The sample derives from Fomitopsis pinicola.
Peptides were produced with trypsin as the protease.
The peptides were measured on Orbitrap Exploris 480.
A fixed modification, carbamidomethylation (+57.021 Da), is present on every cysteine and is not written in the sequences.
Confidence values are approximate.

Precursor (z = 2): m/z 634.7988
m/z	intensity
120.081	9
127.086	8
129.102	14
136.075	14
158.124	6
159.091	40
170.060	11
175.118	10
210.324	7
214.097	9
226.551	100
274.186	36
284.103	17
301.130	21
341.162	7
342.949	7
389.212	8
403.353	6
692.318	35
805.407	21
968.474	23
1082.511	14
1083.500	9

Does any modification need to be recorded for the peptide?
No, none to report.

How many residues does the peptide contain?
Residues: 10.

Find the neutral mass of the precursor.
Applying (m/z − 1.00728) × 2 yields 1267.583 Da.

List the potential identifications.
#1 WNYISTDDVR, secure

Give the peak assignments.
136.075 → imm(Y)
159.091 → imm(W)
175.118 → y1
274.186 → y2
284.103 → b2-NH3
301.130 → b2
389.212 → y3
692.318 → y6
805.407 → y7
968.474 → y8
1082.511 → y9

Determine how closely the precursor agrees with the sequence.
Calculated m/z: 634.7989; error: -0.2 ppm.

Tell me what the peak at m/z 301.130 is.
The identity of the m/z 301.130 peak is b2: the first 2 residues (WN), charge 1+.